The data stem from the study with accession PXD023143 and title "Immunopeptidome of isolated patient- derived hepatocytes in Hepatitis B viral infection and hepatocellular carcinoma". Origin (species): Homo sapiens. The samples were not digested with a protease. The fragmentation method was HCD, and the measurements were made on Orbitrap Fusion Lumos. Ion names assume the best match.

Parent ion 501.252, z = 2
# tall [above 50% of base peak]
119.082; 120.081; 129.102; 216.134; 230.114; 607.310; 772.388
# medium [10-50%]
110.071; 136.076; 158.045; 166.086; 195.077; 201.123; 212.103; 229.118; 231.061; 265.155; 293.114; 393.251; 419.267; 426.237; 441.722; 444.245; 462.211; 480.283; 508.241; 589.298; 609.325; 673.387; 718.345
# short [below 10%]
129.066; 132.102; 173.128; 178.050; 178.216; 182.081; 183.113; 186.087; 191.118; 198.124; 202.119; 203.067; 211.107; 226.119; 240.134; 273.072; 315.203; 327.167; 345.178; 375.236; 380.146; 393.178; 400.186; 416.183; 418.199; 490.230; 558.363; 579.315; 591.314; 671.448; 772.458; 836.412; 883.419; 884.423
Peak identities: 120.081 is imm(F); 136.076 is imm(Y); 166.086 is y1; 202.119 is a2; 212.103 is b2-H2O; 230.114 is b2; 265.155 is y2; 315.203 is int SKV; 327.167 is int ESK-H2O; 345.178 is int ESK; 375.236 is y3-H2O; 380.146 is int YES; 393.178 is b3; 393.251 is y3; 441.722 is y7-H2O²⁺; 444.245 is int ESKV; 480.283 is y4; 508.241 is int YESK; 591.314 is y5-H2O; 609.325 is y5; 772.388 is y6; 836.412 is b7; 883.419 is y7-NH3; 884.423 is y7-NH3+i
Match: TQYESKVF - confident
Mods: none
Explained intensity: 45%
Cleavages seen: 6 of 7
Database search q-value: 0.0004
From protein: 14-3-3 protein gamma (YWHAG, P61981)
Residues: 115-122
Species: Homo sapiens
Precursor neutral mass: 1000.489 Da